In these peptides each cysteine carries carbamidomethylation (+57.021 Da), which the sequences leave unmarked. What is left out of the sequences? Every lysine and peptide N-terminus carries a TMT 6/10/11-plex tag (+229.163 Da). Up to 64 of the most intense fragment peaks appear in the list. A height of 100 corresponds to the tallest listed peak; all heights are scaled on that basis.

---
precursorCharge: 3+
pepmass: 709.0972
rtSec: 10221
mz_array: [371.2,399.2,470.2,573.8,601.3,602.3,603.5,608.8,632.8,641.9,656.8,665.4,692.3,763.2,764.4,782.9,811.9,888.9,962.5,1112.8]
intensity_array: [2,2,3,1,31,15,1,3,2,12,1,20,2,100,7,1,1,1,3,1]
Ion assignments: 601.3 (y6); 608.8 (b10++); 665.4 (b11++ +L); 763.2 (b13++ +PV); 962.5 (b17++); 602.3 (y6 isotope)
Shortlist:
1) LAQLAHPLAALPVPPGFAL (0.85)
2) none of these (0.15)
Modifications: only the fixed ones
Elemental formula: C100[13C]4H166N23[15N]O23
Monoisotopic mass: 2124.2662 Da
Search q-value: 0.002
Residues the ladder does not order: L1-A10, P12-V13, P14-F17, A18-L19

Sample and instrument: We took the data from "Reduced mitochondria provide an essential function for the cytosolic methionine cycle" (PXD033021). Species: Paratrimastix pyriformis. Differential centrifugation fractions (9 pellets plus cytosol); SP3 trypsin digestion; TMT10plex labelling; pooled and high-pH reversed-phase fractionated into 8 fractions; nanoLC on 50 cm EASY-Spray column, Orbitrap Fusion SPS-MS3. Sample details: material: cells; tmt channels: differential centrifugation subcellular fractions (LOPIT). Proteins were digested with trypsin. For these measurements the instrument was Orbitrap Fusion and fragmentation was done by CID. Expect fragment mass errors of up to 0.5 m/z.